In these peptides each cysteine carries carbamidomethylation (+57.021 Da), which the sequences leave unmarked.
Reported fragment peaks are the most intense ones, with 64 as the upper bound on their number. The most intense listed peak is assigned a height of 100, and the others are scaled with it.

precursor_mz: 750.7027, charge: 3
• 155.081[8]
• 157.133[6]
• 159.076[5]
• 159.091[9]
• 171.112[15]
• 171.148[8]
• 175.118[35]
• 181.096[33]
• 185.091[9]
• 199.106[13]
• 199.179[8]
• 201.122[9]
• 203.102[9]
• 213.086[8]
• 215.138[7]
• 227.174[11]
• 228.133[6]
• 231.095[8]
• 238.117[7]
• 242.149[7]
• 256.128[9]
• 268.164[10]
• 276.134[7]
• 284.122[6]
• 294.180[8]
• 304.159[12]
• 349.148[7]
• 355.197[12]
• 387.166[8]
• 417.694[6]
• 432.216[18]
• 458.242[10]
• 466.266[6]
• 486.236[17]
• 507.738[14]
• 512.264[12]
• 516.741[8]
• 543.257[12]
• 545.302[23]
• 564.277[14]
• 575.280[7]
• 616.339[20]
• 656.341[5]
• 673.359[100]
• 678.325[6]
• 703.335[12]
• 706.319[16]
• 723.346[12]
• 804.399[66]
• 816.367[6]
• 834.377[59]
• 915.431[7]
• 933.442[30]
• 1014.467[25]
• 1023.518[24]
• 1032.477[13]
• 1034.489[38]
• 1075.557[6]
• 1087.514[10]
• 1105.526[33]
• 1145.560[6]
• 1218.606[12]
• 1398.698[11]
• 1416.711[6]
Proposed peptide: MPSAVGYQPTLATEMGALQER
Match confidence: high, 98%
Close rivals: none found
Calculated monoisotopic mass: 2249.0820 Da; Error: +1.9 ppm; Share of listed intensity explained: 79%; Bond coverage: 16 of 20; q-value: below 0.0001; From protein: ATP synthase subunit beta, chloroplastic (atpB, A0T0D2); Location: 276-296; Observed mass: 2249.086 Da; Order not fixed by the main ion series: M1-A4, P9-T10
Marked peaks:
• 155.081[8] (?)
• 157.133[6] (?)
• 159.076[5] (int SA)
• 159.091[9] (?)
• 171.112[15] (int AV)
• 171.148[8] (?)
• 175.118[35] (y1+)
• 181.096[33] (int PT-H2O)
• 185.091[9] (int PS)
• 199.106[13] (int PT)
• 199.179[8] (?)
• 201.122[9] (?)
• 203.102[9] (int TE-CO)
• 213.086[8] (int TE-H2O)
• 215.138[7] (int TL)
• 227.174[11] (?)
• 228.133[6] (int AVG)
• 231.095[8] (int TE)
• 238.117[7] (int PSA-H2O)
• 242.149[7] (int LQ)
• 256.128[9] (int PSA)
• 268.164[10] (?)
• 276.134[7] (?)
• 284.122[6] (?)
• 294.180[8] (?)
• 304.159[12] (y2+)
• 349.148[7] (int GYQ)
• 355.197[12] (int PSAV)
• 387.166[8] (b4+)
• 417.694[6] (?)
• 432.216[18] (y3+)
• 458.242[10] (a5+)
• 466.266[6] (?)
• 486.236[17] (b5+)
• 507.738[14] (?)
• 512.264[12] (?)
• 516.741[8] (?)
• 543.257[12] (b6+)
• 545.302[23] (y4+)
• 564.277[14] (?)
• 575.280[7] (int PSAVGY)
• 616.339[20] (y5+)
• 656.341[5] (?)
• 673.359[100] (y6+)
• 678.325[6] (a7+)
• 703.335[12] (?)
• 706.319[16] (b7+)
• 723.346[12] (?)
• 804.399[66] (y7+)
• 816.367[6] (b8-H2O+)
• 834.377[59] (b8+)
• 915.431[7] (y8-H2O+)
• 933.442[30] (y8+)
• 1014.467[25] (b10-H2O+)
• 1023.518[24] (?)
• 1032.477[13] (b10+)
• 1034.489[38] (y9+)
• 1075.557[6] (?)
• 1087.514[10] (y10-H2O+)
• 1105.526[33] (y10+)
• 1145.560[6] (b11+)
• 1218.606[12] (y11+)
• 1398.698[11] (y13-H2O+)
• 1416.711[6] (y13+)

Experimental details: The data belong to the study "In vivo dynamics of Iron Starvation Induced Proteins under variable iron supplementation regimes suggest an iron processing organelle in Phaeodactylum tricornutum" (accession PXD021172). Species of origin: Phaeodactylum tricornutum. Peptides were produced with trypsin as the protease. MS/MS acquired on Q Exactive Plus.